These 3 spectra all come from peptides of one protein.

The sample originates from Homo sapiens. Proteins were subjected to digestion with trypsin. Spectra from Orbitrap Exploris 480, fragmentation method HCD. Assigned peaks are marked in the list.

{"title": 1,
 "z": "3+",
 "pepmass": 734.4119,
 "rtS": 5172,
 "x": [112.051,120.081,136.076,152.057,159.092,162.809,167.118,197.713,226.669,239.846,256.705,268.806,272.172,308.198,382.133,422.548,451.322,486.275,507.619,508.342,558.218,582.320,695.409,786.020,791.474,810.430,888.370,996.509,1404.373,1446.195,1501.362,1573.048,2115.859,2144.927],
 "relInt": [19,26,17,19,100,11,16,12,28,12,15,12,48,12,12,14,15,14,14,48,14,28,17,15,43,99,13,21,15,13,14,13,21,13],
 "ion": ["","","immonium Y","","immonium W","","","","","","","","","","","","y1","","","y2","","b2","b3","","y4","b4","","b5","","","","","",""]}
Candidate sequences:
  (+304.21)-NYLDWLTSIPWGK(+304.21) (high)

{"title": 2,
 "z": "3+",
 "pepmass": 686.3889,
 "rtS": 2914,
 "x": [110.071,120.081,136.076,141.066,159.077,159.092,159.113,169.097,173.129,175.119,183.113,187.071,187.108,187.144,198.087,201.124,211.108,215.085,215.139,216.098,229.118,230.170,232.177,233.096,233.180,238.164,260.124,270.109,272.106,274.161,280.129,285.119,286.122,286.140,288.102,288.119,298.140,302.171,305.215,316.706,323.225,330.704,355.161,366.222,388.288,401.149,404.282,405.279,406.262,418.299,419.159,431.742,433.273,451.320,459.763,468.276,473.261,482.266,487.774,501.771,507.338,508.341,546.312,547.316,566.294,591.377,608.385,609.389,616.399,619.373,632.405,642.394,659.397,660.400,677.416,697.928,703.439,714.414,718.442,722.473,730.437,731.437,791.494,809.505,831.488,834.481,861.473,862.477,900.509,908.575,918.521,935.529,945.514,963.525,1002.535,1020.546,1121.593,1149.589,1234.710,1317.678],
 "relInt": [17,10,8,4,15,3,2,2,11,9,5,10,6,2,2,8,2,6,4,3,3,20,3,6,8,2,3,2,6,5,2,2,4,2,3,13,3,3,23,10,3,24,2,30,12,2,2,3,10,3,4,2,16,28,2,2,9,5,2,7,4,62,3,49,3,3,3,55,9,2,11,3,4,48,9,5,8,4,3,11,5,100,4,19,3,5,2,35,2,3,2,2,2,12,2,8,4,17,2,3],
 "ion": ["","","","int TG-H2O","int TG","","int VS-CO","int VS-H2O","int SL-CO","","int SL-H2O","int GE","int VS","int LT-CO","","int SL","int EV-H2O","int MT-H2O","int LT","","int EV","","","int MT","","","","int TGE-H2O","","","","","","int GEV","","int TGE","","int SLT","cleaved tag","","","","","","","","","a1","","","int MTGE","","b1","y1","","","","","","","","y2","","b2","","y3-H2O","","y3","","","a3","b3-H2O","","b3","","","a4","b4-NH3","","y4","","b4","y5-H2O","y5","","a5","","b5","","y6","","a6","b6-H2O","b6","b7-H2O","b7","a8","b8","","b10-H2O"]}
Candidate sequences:
  (+304.21)-QNLAMTGEVSLTGK(+304.21) (high)

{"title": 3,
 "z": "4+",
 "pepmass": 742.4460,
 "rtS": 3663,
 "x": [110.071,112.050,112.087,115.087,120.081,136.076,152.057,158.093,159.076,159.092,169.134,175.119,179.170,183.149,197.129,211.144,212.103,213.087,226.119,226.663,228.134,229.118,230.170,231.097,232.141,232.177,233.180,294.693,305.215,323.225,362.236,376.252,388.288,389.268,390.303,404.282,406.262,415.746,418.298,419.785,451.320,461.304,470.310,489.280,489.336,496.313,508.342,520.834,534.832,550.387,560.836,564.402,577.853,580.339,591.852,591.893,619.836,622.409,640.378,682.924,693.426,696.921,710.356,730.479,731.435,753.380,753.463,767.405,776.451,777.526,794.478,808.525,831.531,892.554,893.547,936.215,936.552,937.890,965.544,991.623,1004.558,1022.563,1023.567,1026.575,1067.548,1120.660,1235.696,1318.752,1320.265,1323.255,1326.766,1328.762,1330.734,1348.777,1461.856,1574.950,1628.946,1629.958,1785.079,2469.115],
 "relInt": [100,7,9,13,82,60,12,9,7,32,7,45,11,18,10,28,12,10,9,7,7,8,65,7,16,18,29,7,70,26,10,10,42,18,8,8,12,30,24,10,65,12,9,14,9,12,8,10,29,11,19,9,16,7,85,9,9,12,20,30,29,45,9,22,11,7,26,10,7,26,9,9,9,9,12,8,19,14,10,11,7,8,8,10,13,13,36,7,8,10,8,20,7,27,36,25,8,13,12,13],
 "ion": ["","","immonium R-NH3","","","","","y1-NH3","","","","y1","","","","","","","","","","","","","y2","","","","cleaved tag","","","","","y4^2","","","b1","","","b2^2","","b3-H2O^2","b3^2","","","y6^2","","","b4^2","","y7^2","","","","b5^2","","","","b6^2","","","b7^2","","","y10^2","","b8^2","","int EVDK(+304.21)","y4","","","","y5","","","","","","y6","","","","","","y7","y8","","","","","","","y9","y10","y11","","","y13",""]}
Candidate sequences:
  (+304.21)-TK(+304.21)TENPLILIDEVDK(+304.21)IGR (high)

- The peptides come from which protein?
  Lon protease homolog, mitochondrial (LONP1, P36776).

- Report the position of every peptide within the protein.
  NYLDWLTSIPWGK (460-472), TKTENPLILIDEVDKIGR (580-597), QNLAMTGEVSLTGK (875-888).

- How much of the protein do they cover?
  That is 45 of 959 residues, so 5%.